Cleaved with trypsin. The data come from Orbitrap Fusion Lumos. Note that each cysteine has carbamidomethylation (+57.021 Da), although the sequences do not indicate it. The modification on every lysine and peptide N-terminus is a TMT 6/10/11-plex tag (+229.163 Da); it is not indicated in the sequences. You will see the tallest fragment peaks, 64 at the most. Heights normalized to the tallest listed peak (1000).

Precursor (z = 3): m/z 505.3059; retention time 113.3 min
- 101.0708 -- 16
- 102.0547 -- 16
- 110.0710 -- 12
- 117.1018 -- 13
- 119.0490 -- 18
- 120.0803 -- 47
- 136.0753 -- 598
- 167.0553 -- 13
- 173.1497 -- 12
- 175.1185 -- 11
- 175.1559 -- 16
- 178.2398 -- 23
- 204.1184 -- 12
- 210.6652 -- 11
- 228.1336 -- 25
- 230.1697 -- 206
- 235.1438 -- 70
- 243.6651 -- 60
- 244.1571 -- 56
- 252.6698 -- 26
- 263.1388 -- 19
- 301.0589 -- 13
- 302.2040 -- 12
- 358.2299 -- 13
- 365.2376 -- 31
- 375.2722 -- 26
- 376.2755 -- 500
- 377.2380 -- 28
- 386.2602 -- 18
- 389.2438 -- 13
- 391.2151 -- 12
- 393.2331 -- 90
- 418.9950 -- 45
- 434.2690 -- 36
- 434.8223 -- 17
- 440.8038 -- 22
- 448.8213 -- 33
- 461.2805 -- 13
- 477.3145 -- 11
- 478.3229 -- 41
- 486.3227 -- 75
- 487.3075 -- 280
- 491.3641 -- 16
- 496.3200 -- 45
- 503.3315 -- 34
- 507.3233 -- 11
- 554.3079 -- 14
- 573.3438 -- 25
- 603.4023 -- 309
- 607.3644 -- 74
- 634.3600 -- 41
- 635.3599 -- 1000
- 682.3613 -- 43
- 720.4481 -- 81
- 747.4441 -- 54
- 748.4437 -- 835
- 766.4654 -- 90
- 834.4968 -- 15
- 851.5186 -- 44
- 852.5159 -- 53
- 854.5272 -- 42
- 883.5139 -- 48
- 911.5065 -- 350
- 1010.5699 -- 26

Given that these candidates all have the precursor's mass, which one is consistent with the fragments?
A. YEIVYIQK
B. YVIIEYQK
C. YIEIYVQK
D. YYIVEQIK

C
The number of matched b and y ions is 5 for A, 4 for B, 10 for C and 2 for D.

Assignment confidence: near certain, 99%
Ion assignments: b3 at 635.3599, b4 at 748.4437, Y immonium at 136.0753, y1 at 376.2755, b5 at 911.5065, y3 at 603.4023, y2-NH3 at 487.3075, cleaved tag at 230.1697, b1 at 393.2331, y4 at 766.4654, a4 at 720.4481, y2-H2O at 486.3227, a3 at 607.3644, int YV-CO at 235.1438, y2-NH3^2 at 244.1571, a5 at 883.5139, a2 at 478.3229, a1 at 365.2376, y2^2 at 252.6698, b6 at 1010.5699, int VQ at 228.1336, int YV at 263.1388, Q immonium at 101.0708, E immonium at 102.0547, y3^2 at 302.2040